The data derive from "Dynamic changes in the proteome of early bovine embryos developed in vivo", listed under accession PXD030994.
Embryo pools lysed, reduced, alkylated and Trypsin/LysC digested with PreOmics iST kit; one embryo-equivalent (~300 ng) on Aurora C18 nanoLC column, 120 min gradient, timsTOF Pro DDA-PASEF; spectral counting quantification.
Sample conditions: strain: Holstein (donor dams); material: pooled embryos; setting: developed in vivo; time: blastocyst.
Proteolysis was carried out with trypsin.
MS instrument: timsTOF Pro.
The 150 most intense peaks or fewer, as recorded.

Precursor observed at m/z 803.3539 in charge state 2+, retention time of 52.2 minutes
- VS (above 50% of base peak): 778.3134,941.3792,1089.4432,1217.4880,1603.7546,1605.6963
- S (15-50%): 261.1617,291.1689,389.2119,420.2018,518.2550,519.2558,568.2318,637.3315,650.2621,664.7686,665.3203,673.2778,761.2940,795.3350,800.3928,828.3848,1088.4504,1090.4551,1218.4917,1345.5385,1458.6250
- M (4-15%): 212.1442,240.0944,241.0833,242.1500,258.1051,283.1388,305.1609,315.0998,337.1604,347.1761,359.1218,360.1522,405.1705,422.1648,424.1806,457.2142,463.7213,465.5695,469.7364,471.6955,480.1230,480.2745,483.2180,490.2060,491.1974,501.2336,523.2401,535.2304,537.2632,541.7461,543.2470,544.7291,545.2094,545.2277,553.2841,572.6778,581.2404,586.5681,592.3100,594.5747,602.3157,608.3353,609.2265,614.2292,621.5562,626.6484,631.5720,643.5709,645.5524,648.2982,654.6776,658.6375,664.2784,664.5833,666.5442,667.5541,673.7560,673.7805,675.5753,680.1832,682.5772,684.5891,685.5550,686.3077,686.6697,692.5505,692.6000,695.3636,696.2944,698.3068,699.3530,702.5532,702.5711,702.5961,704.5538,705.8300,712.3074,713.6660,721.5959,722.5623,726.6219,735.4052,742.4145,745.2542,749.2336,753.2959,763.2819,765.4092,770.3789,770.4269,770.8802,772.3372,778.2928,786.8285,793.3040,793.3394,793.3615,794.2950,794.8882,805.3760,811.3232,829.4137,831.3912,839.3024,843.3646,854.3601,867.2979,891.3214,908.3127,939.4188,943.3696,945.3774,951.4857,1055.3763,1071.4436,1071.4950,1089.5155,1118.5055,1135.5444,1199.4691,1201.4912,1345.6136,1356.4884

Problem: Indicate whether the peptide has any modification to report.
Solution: No, there is none to report.

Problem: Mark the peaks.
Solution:
y8+ 941.3792
parent+ 1605.6963
y10+ 1217.4880
y7+ 778.3134
y11++ 673.2778
y9+ 1088.4504
y6+ 650.2621
y11+ 1345.5385
y7-NH3+ 761.2940
b5+ 665.3203
a5+ 637.3315
b3+ 389.2119
b6+ 828.3848
y11-NH3++ 664.7686
y10+ 13C 1218.4917
y4+ 420.2018
y12+ 1458.6250
int QEFY 568.2318
b2+ 261.1617
b4+ 518.2550
y3+ 291.1689
a6+ 800.3928
y11-H2O++ 664.2784
y9++ 544.7291
b5-NH3+ 648.2982
y10-H2O+ 1199.4691
y9++ 13C 545.2277
int LQ 242.1500
int QEF 405.1705
int QE 258.1051
int QE-H2O 240.0944
y11++ 13C 673.7805
b7-NH3+ 939.4188
b4-NH3+ 501.2336
y5+ 535.2304

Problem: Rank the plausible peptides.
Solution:
#1 FLQEFYQDDESGK (near certain, 99%)

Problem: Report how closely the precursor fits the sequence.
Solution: With a calculated m/z of 803.3570, the error comes to -3.9 ppm.

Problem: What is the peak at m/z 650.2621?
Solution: At m/z 650.2621: y6+, corresponding to the last 6 residues (DDESGK), charge 1+.

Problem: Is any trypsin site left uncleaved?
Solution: No site was missed.

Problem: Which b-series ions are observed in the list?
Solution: b2, b3, b4, b5 and b6.